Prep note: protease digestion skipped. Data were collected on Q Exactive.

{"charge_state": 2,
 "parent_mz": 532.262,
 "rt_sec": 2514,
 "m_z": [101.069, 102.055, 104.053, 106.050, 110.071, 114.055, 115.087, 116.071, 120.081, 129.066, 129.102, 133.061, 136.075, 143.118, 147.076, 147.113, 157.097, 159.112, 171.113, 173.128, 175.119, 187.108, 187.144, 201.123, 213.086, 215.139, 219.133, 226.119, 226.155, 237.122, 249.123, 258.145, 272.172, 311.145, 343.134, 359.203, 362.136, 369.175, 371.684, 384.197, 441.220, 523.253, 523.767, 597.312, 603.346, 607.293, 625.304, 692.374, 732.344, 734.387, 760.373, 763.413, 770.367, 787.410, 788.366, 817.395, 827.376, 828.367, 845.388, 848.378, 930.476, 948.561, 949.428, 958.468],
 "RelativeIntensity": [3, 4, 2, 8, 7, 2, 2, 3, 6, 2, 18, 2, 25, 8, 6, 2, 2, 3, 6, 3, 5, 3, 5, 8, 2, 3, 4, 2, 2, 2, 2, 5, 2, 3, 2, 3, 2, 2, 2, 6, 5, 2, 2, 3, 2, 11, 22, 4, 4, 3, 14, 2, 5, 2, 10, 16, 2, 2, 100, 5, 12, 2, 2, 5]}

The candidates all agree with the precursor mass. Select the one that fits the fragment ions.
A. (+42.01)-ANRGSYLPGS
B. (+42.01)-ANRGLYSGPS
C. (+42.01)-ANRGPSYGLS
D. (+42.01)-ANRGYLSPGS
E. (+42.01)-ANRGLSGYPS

Candidate C: (+42.01)-ANRGPSYGLS. b and y ions with a match: 5 for A, 5 for B, 9 for C, 5 for D and 5 for E.

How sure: 99%
Peak assignments: 106.05 is y1+ +S | 219.13 is y2+ +L | 114.06 is b1+ +(+42.01)-A | 384.20 is b3+ +NR | 441.22 is b4+ +G | 625.30 is b6+ +PS | 788.37 is b7+ +Y | 845.39 is b8+ +G | 958.47 is b9+ +L | 201.12 is y2-H2O+ | 258.15 is y3-H2O+ | 607.29 is b6-H2O+ | 827.38 is b8-H2O+ | 828.37 is b8-NH3+ | 597.31 is a6+ | 760.37 is a7+ | 817.40 is a8+ | 930.48 is a9+ | 523.25 is prec-H2O++ | 143.12 is internal GL-CO | 171.11 is internal GL | 136.08 is Y immonium